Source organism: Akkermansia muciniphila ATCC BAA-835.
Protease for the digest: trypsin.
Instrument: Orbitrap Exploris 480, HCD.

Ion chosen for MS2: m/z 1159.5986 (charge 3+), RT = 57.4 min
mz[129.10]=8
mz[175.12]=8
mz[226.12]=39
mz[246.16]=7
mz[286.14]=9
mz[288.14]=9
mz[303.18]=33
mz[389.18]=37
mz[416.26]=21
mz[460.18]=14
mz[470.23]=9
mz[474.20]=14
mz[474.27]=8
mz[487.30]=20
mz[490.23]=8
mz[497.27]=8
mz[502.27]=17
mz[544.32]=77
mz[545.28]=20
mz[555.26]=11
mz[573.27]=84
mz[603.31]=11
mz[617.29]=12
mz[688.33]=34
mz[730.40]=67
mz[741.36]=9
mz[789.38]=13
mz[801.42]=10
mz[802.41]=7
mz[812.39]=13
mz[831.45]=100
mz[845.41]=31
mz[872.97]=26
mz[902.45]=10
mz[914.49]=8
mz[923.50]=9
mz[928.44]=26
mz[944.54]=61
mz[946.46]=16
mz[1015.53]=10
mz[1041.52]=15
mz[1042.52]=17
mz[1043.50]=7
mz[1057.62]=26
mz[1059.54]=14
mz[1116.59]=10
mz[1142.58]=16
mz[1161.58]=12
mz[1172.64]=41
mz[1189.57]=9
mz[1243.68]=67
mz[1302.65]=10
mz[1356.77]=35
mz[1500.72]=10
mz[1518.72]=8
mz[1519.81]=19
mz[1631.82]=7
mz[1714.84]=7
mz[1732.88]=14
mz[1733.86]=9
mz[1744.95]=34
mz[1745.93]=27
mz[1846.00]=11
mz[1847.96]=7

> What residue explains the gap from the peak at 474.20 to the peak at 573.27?
Subtraction gives 99.07, which matches the residue mass of valine (V) (99.07).

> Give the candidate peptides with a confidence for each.
LGDMGVPAATEFLDTITPQYIADLITWGAIGAR
Assignment confidence: confident

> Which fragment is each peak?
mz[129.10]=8 ?
mz[175.12]=8 y1
mz[226.12]=39 PQ internal
mz[246.16]=7 y2
mz[286.14]=9 b3
mz[288.14]=9 MGV internal
mz[303.18]=33 y3
mz[389.18]=37 PQY internal
mz[416.26]=21 y4
mz[460.18]=14 ?
mz[470.23]=9 PAATE internal
mz[474.20]=14 b5
mz[474.27]=8 ?
mz[487.30]=20 y5
mz[490.23]=8 TPQY internal
mz[497.27]=8 ?
mz[502.27]=17 PQYI internal
mz[544.32]=77 y6
mz[545.28]=20 ?
mz[555.26]=11 b6-H2O
mz[573.27]=84 b6
mz[603.31]=11 ?
mz[617.29]=12 ?
mz[688.33]=34 PQYIAD internal
mz[730.40]=67 y7
mz[741.36]=9 b8
mz[789.38]=13 ?
mz[801.42]=10 ?
mz[802.41]=7 ?
mz[812.39]=13 b9
mz[831.45]=100 y8
mz[845.41]=31 ?
mz[872.97]=26 y16++
mz[902.45]=10 ?
mz[914.49]=8 y17-H2O++
mz[923.50]=9 y17++
mz[928.44]=26 ?
mz[944.54]=61 y9
mz[946.46]=16 ?
mz[1015.53]=10 ?
mz[1041.52]=15 ?
mz[1042.52]=17 ?
mz[1043.50]=7 ?
mz[1057.62]=26 y10
mz[1059.54]=14 ?
mz[1116.59]=10 ?
mz[1142.58]=16 ?
mz[1161.58]=12 ?
mz[1172.64]=41 y11
mz[1189.57]=9 b12
mz[1243.68]=67 y12
mz[1302.65]=10 b13
mz[1356.77]=35 y13
mz[1500.72]=10 b15-H2O
mz[1518.72]=8 b15
mz[1519.81]=19 y14
mz[1631.82]=7 b16
mz[1714.84]=7 b17-H2O
mz[1732.88]=14 b17
mz[1733.86]=9 ?
mz[1744.95]=34 y16
mz[1745.93]=27 ?
mz[1846.00]=11 y17
mz[1847.96]=7 ?

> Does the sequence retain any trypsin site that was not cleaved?
None.

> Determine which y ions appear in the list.
y1, y2, y3, y4, y5, y6, y7, y8, y9, y10, y11, y12, y13, y14, y16 and y17.

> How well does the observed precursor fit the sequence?
The error is +1.2 ppm relative to the theoretical m/z of 1159.5972.